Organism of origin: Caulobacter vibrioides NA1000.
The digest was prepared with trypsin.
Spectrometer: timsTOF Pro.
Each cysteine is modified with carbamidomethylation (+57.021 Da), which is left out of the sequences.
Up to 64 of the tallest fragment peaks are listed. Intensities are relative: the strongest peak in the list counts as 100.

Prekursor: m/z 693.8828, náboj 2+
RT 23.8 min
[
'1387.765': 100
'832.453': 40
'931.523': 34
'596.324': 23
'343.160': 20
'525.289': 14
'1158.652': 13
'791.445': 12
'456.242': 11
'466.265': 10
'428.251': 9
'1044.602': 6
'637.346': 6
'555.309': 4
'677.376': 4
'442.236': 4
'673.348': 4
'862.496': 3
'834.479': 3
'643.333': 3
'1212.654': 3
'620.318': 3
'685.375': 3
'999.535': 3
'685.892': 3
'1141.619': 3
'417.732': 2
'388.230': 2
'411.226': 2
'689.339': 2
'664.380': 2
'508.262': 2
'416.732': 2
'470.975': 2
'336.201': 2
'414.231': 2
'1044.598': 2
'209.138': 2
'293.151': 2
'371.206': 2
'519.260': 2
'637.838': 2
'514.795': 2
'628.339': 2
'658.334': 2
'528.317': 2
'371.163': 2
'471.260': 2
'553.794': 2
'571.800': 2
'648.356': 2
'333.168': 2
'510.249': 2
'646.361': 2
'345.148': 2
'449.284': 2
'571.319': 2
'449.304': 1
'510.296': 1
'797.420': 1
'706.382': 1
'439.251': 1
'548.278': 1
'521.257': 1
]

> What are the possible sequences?
#1 IDNLVHVAHNVR, 99%

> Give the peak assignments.
y3 388.230; y4 525.289; y5 596.324; y7 832.453; y7^2 416.732; y8 931.523; y8^2 466.265; y9 1044.602; y10 1158.652; y11^2 637.346; b3 343.160; b4 456.242; b5 555.309; b7 791.445; b9 999.535; b11 1212.654; y3-17 371.206; y4-17 508.262; y10-17 1141.619; y10-17^2 571.319; y11-18^2 628.339; b10-18^2 548.278; a4 428.251; precursor-17^2 685.375; int VHV 336.201; int LVHV 449.284

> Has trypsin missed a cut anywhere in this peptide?
No, none.